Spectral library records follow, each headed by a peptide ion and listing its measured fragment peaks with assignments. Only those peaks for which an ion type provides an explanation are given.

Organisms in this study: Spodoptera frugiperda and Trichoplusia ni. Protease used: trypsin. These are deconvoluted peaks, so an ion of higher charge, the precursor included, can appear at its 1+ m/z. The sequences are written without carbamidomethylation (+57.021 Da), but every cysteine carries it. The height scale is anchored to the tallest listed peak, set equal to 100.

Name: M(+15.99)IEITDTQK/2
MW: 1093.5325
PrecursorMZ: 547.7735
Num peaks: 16
129.102 65 y1-H2O
130.087 40 y1-NH3
147.113 65 y1
197.129 14 b2-CH4SO
233.132 100 a2
257.161 10 y2-H2O
258.145 20 y2-NH3
261.127 22 b2
326.172 21 b3-CH4SO
376.220 23 y3
390.169 22 b3
491.246 16 y4
592.294 26 y5
705.377 30 y6
816.411 9 y7-H2O
834.420 21 y7
Posterior probability: 0.99

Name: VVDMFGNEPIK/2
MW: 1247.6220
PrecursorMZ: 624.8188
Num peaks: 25
120.081 2 immonium F
129.102 1 y1-H2O
147.113 5 y1
171.149 50 a2
183.150 2 int(PI-CO)
199.144 17 b2
211.145 1 int(PI)
215.102 2 int(VD)
219.080 4 int(DM-CO)
247.074 2 int(DM)
314.171 27 b3
339.239 2 y3-H2O
346.145 2 int(VDM)
357.249 24 y3
394.143 1 int(DMF)
468.282 3 y4-H2O
486.295 2 y4
600.335 2 y5
657.358 24 y6
804.426 38 y7
935.467 23 y8
1032.486 3 y9-H2O
1033.474 4 y9-NH3
1050.493 100 y9
1149.554 10 y10
Posterior probability: 0.99

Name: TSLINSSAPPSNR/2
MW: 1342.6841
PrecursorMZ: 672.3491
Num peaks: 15
171.076 3 b2-H2O
175.120 4 y1
189.087 6 b2
284.160 41 b3-H2O
302.171 14 b3
473.244 4 y4
553.274 4 y5-NH3
570.300 89 y5
641.343 15 y6
728.368 27 y7
815.402 34 y8
911.424 4 y9-H2O
912.426 6 y9-NH3
929.446 100 y9
1042.530 15 y10
Posterior probability: 0.99